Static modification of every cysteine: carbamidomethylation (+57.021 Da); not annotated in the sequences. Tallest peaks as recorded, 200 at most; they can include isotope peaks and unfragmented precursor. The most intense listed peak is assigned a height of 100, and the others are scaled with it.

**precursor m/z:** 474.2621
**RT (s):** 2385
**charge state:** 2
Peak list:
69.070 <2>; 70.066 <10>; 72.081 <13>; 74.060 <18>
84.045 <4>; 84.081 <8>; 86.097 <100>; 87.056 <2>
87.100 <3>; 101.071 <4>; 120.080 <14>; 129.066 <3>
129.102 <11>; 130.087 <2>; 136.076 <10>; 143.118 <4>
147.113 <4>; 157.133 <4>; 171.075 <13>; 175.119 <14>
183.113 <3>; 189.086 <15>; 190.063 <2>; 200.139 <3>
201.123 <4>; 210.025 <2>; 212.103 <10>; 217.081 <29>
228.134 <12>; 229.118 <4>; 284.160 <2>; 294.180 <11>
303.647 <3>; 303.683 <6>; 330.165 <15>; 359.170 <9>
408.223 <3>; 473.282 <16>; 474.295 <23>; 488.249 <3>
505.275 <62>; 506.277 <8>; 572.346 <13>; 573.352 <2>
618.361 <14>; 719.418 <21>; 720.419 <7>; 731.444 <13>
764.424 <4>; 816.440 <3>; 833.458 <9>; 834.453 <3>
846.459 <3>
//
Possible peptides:
- TDLLPNFK 0.99
Mods: none
Formula: C44H70N10O13
Observed mass: 946.510 Da
Residues whose order the peaks leave open: T1-D2
Peaks accounted for: 147.113 is y1 | 294.180 is y2 | 408.223 is y3 | 505.275 is y4 | 618.361 is y5 | 731.444 is y6 | 217.081 is b2 | 330.165 is b3 | 129.102 is y1-H2O | 130.087 is y1-NH3 | 488.249 is y4-NH3 | 74.060 is a1 | 189.086 is a2 | 201.123 is DL-CO internal | 212.103 is PN internal | 229.118 is DL internal | 359.170 is PNF internal | 70.066 is immonium P | 84.081 is immonium K-NH3 | 86.097 is immonium L/I | 87.056 is immonium N | 120.080 is immonium F | 87.100 is immonium L/I+i | 506.277 is y4+i

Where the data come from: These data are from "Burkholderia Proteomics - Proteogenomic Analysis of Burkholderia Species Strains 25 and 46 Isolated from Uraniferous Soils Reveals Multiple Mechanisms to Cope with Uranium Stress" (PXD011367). Taxon: Burkholderia sp. H5.7(2011). Sample details: strain: SRS-46; genome: SAMN08567954; material: cells; treatment: uranyl nitrate; dose: 1000 µM uranium; time: 1 day; medium: 4 M medium with 0.04% yeast extract. enzyme=trypsin. The measurements were made on Q Exactive.